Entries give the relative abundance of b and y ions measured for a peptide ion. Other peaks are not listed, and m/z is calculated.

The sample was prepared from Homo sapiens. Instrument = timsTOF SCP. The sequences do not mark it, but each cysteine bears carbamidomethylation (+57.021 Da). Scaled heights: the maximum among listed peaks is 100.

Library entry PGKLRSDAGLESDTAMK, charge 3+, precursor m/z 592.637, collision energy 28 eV
278.153	44	y2
349.190	61	y3
377.714	63	b7 2+
413.233	56	b8 2+
441.743	47	b9 2+
450.238	98	y4
498.285	100	b10 2+
562.807	85	b11 2+
565.265	15	y5
652.297	85	y6
663.836	61	b13 2+
714.360	65	b14 2+
747.367	81	y14 2+
749.878	87	b15 2+
781.340	35	y7
815.399	73	b16 2+
825.458	52	b8
839.925	79	y16 2+
882.479	15	b9

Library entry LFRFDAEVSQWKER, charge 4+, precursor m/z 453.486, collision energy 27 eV
304.162	42	y2
309.672	67	y4 2+
417.217	61	y6 2+
417.261	50	b3
432.257	76	y3
466.751	41	y7 2+
531.272	36	y8 2+
564.329	32	b4
618.336	100	y4
679.356	48	b5
746.394	23	y5
750.393	19	b6
833.426	51	y6
932.495	28	y7
1061.537	6	y8
1132.575	35	y9

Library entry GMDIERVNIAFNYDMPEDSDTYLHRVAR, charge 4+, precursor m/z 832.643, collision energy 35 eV
304.096	23	b3
345.224	19	y3
401.200	32	b7 2+
417.180	24	b4
457.770	9	y7 2+
458.221	33	b8 2+
501.326	9	y4
508.293	52	y8 2+
514.763	21	b9 2+
546.223	9	b5
550.282	100	b10 2+
565.807	30	y9 2+
609.323	43	y10 2+
623.816	27	b11 2+
638.385	21	y5
666.836	30	y11 2+
680.838	23	b12 2+
702.324	12	b6
731.358	19	y12 2+
751.469	17	y6
762.369	41	b13 2+
779.884	86	y13 2+
801.392	19	b7
819.883	24	b14 2+
845.404	30	y14 2+
902.918	34	y15 2+
915.435	25	b8
933.929	15	b16 2+
984.449	19	y16 2+
1015.580	15	y8
1028.519	12	b9
1041.471	38	y17 2+
1099.556	17	b10
1115.005	18	y18 2+
1130.607	17	y9
1150.524	17	y19 2+
1246.625	4	b11
1360.668	18	b12

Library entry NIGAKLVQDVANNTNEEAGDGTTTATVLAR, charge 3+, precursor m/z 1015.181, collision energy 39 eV
246.156	67	y2
356.193	100	b4
359.240	77	y3
458.309	100	y4
470.267	91	b9 2+
559.356	54	y5
597.372	88	b6
630.393	96	y6
669.362	64	b13 2+
719.886	78	b14 2+
731.441	58	y7
824.499	59	b8
832.489	82	y8
841.429	76	b16 2+
905.950	15	b17 2+
939.526	54	b9
941.469	24	b18 2+
969.979	81	b19 2+
990.558	56	y10
1003.475	76	y20 2+
1106.527	55	b22 2+
1109.631	36	b11
1162.606	12	y12
1344.675	33	y26 2+

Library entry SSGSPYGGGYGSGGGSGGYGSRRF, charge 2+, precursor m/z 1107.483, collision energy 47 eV
232.093	100	b3
319.125	66	b4
416.178	90	b5
693.284	51	b8
842.427	44	y7
899.448	87	y8

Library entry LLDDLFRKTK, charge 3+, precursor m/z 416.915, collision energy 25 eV
227.175	80	b2
376.255	11	y3
454.272	67	y7 2+
511.785	64	y8 2+
532.357	40	y4
568.327	69	y9 2+
679.425	86	y5
792.509	100	y6
1022.563	28	y8

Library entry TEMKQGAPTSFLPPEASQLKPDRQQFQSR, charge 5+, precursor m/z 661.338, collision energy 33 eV
231.098	37	b2
390.210	39	y3
422.205	56	b8 2+
472.729	57	b9 2+
475.252	40	y7 2+
490.233	18	b4
516.245	30	b10 2+
581.292	44	y9 2+
618.292	37	b5
645.339	100	y10 2+
646.321	33	b12 2+
665.337	44	y5
675.313	78	b6
746.350	48	b7
793.395	50	y6
809.426	15	y13 2+
844.945	48	y14 2+
909.466	36	y15 2+
944.451	28	b9
949.496	50	y7
957.993	51	y16 2+
1006.519	46	y17 2+
1031.483	15	b10
1291.635	42	b12